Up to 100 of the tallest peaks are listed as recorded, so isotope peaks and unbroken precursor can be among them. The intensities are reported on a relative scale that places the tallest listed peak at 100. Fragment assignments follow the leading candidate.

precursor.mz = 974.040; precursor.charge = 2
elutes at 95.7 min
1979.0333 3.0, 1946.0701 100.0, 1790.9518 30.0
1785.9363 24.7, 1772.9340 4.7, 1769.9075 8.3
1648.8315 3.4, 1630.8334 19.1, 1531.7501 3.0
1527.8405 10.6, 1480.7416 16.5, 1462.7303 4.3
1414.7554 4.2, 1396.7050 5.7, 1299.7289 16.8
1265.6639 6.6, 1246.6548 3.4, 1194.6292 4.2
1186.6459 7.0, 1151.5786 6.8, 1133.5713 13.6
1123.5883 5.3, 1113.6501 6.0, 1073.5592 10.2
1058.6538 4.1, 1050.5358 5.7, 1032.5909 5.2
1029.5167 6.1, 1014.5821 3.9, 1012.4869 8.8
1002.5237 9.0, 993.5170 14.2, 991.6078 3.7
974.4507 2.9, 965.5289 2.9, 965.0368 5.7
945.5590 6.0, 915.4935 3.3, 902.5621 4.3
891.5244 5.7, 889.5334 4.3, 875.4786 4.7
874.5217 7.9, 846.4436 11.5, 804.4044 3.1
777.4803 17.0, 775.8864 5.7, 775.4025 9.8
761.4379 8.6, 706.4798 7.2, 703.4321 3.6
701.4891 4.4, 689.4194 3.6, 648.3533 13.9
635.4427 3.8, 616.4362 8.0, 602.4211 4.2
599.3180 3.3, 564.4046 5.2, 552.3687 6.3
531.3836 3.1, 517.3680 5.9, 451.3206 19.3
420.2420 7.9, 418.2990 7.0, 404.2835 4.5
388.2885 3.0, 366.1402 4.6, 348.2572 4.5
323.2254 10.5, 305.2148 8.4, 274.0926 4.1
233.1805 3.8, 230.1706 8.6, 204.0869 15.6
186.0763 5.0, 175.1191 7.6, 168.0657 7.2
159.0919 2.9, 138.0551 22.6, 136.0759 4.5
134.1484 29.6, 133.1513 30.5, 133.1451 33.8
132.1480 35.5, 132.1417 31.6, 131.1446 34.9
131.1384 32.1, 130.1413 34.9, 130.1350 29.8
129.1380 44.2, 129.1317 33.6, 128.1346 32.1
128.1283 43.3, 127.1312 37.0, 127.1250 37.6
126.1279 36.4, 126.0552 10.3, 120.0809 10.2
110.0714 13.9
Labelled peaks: 175.1191 (y(1)) | 915.4935 (y(9)) | 1002.5237 (y(10)) | 1073.5592 (y(11)) | 1186.6459 (y(12)) | 1299.7289 (y(13)) | 1414.7554 (y(14)) | 1527.8405 (y(15)) | 420.2420 (b(1)) | 648.3533 (b(3)) | 761.4379 (b(4)) | 874.5217 (b(5)) | 945.5590 (b(6)) | 1032.5909 (b(7)) | 1014.5821 (b(7)-H2O) | 1113.6501 (b(8)-H2O) | 965.0368 (prec-H2O++) | 305.2148 (whole tag) | 126.1279 (tag reporter) | 127.1250 (tag reporter) | 127.1312 (tag reporter) | 128.1283 (tag reporter) | 128.1346 (tag reporter) | 129.1317 (tag reporter) | 129.1380 (tag reporter) | 130.1350 (tag reporter) | 130.1413 (tag reporter) | 131.1384 (tag reporter) | 131.1446 (tag reporter) | 132.1417 (tag reporter) | 132.1480 (tag reporter) | 133.1451 (tag reporter) | 133.1513 (tag reporter) | 134.1484 (tag reporter)
ID: [TMTpro]-DLDLLASVPSPSSVSR [99%]
Monoisotopic mass: 1946.0645 Da
Matched intensity: 54%
Cleavages seen: 8 of 15
Precursor neutral mass: 1946.065 Da

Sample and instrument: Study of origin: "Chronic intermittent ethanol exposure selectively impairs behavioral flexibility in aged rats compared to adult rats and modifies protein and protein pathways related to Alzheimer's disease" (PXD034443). Derived from Rattus norvegicus. The digesting enzyme was trypsin. MS used: Q Exactive HF.